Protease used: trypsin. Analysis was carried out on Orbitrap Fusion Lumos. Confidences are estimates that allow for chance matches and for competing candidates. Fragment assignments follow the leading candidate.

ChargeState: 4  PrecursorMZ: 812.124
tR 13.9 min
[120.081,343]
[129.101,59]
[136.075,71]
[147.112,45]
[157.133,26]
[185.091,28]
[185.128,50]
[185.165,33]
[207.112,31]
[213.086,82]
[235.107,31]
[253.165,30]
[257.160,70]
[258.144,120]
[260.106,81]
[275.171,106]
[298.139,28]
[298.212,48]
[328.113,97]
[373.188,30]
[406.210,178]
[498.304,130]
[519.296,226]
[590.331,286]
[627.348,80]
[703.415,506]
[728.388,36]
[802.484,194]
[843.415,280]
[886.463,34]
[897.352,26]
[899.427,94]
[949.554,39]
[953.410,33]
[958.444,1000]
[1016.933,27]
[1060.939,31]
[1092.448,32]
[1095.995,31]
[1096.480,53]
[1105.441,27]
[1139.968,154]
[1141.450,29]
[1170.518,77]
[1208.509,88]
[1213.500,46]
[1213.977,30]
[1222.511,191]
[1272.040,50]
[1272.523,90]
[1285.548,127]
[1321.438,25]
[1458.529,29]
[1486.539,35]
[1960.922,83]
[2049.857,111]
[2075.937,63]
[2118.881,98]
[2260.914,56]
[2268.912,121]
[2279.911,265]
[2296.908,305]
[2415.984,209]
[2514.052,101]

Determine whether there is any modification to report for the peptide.
Yes, as follows: carbamidomethylation on C19.

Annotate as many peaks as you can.
147.112 y(1) +K; 275.171 y(2) +Q; 406.210 y(3) +M; 519.296 y(4) +L; 590.331 y(5) +A; 703.415 y(6) +L; 802.484 y(7) +V; 949.554 y(8) +F; 899.427 y(16)^2+; 1960.922 y(17) +Y; 2075.937 y(18) +D; 1095.995 y(19)^2+ +D; 498.304 b(4); 627.348 b(5) +E; 728.388 b(6) +T; 843.415 b(7) +D; 958.444 b(8) +D; 1170.518 b(10) +PD; 1285.548 b(11) +D; 953.410 b(16)^2+; 2049.857 b(18) +SG; 1105.441 b(19)^2+ +C(cam); 2296.908 b(20) +S; 1222.511 b(21)^2+ +F; 1272.040 b(22)^2+ +V; 129.101 y(1)-H2O; 257.160 y(2)-H2O; 258.144 y(2)-NH3; 253.165 b(2)-NH3; 1016.933 b(18)-NH3^2+; 2279.911 b(20)-NH3; 1139.968 b(20)-H2O^2+; 1213.500 b(21)-H2O^2+; 1213.977 b(21)-NH3^2+; 2268.912 a(20); 157.133 int LA-CO; 185.091 int DP-CO; 185.128 int LA; 207.112 int SF-CO; 213.086 int DP; 235.107 int SF; 260.106 int MQ; 298.212 int LAL; 328.113 int DDP; 373.188 int LMQ; 120.081 imm. F; 136.075 imm. Y

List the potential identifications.
IRLDETDDPDDYGDRESGC(cam)SFVLALMQK - 99%

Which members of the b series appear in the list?
b4, b5, b6, b7, b8, b10, b11, b16, b18, b19, b20, b21 and b22.